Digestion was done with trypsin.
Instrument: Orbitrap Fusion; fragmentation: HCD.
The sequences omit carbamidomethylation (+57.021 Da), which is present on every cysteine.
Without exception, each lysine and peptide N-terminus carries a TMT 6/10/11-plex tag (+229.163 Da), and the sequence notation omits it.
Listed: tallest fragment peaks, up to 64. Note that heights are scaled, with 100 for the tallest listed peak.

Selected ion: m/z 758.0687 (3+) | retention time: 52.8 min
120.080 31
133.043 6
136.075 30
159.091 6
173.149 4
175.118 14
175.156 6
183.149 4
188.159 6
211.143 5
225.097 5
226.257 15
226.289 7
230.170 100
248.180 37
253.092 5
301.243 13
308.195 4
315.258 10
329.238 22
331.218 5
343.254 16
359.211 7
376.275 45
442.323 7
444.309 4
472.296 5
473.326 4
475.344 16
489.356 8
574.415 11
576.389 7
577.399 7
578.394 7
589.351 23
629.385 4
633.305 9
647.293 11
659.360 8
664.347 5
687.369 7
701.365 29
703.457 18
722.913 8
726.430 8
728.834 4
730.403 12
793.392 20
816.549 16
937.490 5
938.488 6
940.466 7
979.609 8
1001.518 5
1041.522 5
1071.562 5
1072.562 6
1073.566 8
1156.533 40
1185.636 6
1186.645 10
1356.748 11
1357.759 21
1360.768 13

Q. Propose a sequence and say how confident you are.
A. EFGTEFTDHYIEVVK (secure)

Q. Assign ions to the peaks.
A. 376.275 [y1], 475.344 [y2], 574.415 [y3], 703.457 [y4], 816.549 [y5], 979.609 [y6], 359.211 [b1], 664.347 [b4], 793.392 [b5], 940.466 [b6], 1041.522 [b7], 1156.533 [b8], 647.293 [b9(2+)], 728.834 [b10(2+)], 331.218 [a1], 120.080 [F immonium], 136.075 [Y immonium], 230.170 [tag ion]

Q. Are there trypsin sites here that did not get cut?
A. No missed sites.